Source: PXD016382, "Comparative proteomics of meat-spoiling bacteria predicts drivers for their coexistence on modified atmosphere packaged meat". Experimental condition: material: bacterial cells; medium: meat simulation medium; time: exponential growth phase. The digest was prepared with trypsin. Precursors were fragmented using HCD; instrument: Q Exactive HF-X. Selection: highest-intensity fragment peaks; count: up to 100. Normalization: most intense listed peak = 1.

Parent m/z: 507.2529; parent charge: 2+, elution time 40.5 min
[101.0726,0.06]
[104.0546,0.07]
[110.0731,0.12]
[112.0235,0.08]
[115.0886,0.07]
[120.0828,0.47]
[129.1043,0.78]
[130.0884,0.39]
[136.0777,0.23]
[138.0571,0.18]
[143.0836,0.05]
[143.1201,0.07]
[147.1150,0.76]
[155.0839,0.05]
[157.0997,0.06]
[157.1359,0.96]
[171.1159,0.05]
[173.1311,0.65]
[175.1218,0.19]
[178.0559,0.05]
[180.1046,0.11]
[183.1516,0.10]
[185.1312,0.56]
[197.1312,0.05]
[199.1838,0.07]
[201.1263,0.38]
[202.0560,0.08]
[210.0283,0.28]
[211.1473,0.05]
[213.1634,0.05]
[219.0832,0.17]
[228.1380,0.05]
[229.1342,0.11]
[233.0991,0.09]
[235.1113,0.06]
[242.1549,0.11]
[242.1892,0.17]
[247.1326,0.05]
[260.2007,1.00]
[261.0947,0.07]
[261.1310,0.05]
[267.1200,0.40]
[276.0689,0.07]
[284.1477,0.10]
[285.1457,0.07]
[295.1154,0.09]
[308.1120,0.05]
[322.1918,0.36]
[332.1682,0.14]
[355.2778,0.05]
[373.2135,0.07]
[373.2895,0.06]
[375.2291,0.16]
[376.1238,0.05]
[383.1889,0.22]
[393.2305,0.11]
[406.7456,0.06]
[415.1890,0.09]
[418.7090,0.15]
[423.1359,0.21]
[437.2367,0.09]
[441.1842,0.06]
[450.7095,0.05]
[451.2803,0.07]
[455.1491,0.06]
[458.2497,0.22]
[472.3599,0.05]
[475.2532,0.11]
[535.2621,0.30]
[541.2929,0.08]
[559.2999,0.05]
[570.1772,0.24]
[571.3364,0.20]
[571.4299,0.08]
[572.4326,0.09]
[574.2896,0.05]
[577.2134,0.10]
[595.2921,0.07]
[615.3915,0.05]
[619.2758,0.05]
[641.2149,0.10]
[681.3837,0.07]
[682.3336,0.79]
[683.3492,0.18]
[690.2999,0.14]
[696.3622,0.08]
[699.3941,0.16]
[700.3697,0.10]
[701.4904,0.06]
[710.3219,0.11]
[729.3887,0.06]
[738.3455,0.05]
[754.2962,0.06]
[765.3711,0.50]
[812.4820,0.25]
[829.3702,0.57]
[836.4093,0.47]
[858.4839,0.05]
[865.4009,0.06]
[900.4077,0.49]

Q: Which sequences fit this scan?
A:
- LAM[+15.9949]FC[+57.0215]DIK (99%)

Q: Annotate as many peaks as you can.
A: 104.0546 imm(M), 120.0828 imm(F), 129.1043 y1-18, 130.0884 y1-17, 147.1150 y1, 157.1359 a2, 185.1312 b2, 242.1892 y2-18, 260.2007 y2, 332.1682 b3, 375.2291 y3, 383.1889 y6-64^2, 415.1890 y6^2, 418.7090 y7-64^2, 450.7095 y7^2, 455.1491 int M[+15.9949]FC[+57.0215], 475.2532 prec-64^2, 535.2621 y4, 570.1772 int M[+15.9949]FC[+57.0215]D, 682.3336 y5, 690.2999 b6-64, 754.2962 b6, 765.3711 y6-64, 829.3702 y6, 836.4093 y7-64, 900.4077 y7

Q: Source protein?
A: CTP synthase (pyrG, A0A1D2JY35, Brochothrix thermosphacta), residues 225 to 232.